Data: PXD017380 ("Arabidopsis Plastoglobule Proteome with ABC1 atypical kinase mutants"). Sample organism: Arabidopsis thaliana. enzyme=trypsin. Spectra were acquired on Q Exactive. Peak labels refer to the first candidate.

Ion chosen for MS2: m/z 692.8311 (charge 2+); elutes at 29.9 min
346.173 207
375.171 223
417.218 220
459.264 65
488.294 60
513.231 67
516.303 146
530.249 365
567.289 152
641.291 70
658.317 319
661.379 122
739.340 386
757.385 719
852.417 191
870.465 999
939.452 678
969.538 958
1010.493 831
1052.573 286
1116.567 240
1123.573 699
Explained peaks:
1010.493 y9+
1123.573 y10+
939.452 y8+
739.340 y6+
375.171 b3+
852.417 y7+
567.289 y4+
Proposed peptide: NM(+15.99)LASLGDQYTR
Confidence in the match: 99%
Modifications: oxidation on M2 | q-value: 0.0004 | Order taken from the database: N1-M2, G7-D8, Q9-R12